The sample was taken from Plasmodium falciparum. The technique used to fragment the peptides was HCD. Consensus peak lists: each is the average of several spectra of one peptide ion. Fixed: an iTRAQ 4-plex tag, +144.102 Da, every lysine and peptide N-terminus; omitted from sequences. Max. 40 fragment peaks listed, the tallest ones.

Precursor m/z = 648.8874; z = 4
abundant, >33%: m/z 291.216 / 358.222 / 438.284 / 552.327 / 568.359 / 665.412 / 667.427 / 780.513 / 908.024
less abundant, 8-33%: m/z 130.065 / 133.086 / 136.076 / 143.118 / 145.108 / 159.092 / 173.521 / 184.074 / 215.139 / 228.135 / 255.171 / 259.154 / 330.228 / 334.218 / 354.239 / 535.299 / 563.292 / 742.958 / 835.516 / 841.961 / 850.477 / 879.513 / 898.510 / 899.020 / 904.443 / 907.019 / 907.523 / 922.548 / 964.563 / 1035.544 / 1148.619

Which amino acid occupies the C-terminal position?
Lysine (K)

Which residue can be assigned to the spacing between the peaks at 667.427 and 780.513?
With a residue mass of 113.084, leucine or isoleucine (L/I) matches the gap of 113.086.

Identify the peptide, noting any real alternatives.
NVPIVLIGKDFWSGILNFK (confident)

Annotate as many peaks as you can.
291.216 y1; 438.284 y2; 552.327 y3; 665.412 y4; 835.516 y6; 922.548 y7; 850.477 y12^2+; 907.019 y13^2+; 259.154 b1; 358.222 b2; 568.359 b4; 667.427 b5; 780.513 b6; 742.958 b11^2+; 879.513 b13^2+; 908.024 b14^2+; 964.563 b15^2+; 535.299 y3-NH3; 841.961 y12-NH3^2+; 898.510 y13-NH3^2+; 899.020 b14-H2O^2+; 330.228 a2; 228.135 int(LN); 159.092 immonium W; 145.108 tag ion; 907.523 y13^2+ 13C